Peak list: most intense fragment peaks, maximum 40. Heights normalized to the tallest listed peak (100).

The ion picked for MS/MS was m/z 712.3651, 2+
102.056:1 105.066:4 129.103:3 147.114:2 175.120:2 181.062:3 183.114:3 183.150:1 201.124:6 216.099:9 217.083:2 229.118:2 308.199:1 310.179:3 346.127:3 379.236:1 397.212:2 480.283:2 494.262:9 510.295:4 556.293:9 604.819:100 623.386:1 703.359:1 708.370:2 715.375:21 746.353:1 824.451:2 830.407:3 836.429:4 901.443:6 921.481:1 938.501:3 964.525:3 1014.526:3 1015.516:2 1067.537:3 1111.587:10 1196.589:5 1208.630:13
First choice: SQPPLADPVSQER
Conf.: almost certain, 99%
PTMs: none
Calculated mass: 1422.7103 Da
Protein: Methyl-viologen-reducing hydrogenase, delta subunit (SAMN02745219_00995, A0A1M6DTN6)
Protein positions: 6-18
Cleavage: one end was not made by the enzyme
Fragment assignments:
- 604.82: y11²⁺
- 715.38: y6
- 1208.63: y11
- 1111.59: y10
- 494.26: PPLAD internal
- 556.29: y10²⁺
- 216.10: b2
- 901.44: y8
- 830.41: y7
- 1014.53: y9
- 175.12: y1
- 397.21: PLAD internal
- 379.24: PPLA internal
- 102.06: Imm-E
- 308.20: PPL internal
- 703.36: parent-H2O²⁺

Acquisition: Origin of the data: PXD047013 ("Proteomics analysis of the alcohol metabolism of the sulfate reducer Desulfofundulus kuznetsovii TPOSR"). Sample source (organism): Desulfofundulus sp. TPOSR. The sample: strain: TPOSR (DSM 110707); genome: GCF_011393055.1; material: cells; treatment: lactate (20 mM) as electron donor; time: mid-exponential phase. The proteins had been digested by trypsin. Peptides were fragmented with HCD and the spectra were recorded on Orbitrap Exploris 480.